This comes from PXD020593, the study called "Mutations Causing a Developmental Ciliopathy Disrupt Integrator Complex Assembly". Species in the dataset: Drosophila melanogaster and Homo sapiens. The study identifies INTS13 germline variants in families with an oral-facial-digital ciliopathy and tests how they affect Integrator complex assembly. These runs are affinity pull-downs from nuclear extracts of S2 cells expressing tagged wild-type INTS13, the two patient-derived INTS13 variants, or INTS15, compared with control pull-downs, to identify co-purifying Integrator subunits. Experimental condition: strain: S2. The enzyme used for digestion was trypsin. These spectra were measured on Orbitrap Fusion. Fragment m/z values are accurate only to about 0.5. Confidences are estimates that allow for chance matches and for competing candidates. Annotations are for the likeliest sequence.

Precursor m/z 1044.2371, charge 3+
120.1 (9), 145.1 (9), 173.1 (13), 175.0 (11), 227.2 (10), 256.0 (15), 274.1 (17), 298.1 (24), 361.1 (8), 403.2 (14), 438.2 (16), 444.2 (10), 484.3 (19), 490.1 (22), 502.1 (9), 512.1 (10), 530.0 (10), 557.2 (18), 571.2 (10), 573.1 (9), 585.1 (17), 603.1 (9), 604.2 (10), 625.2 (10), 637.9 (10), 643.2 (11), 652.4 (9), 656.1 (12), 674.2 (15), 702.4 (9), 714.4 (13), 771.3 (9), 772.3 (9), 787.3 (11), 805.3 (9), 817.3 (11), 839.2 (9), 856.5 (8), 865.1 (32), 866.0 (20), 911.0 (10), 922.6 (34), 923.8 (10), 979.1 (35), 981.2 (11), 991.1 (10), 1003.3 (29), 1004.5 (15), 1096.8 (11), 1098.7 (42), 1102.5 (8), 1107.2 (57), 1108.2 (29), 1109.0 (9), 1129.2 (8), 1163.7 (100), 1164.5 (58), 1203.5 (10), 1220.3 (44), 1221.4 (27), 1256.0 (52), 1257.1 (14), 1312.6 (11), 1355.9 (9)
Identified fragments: 120.1: immonium F, 145.1: a2, 173.1: b2, 175.0: y1, 274.1: b3, 403.2: b4-H2O or b8^2, 444.2: y4, 557.2: y5, 652.4: y6-H2O, 714.4: y12^2, 865.1: y15^2, 922.6: y16^2, 979.1: y17^2, 1107.2: y19^2, 1163.7: y20^2, 1220.3: y21^2, 1256.0: y22^2, 1312.6: y23^2, 1355.9: y24^2
Top candidate: TATFSIAILQQIDTSIREC(cam)QALILAPTR
Match probability: 99%
Modified residues: carbamidomethylation on C19
Elemental formula: C137H232N38O43S
Precursor error: +1.2 ppm
Share of listed intensity explained: 43%
Cleavages seen: 15 of 27
Neutral mass: 3129.689 Da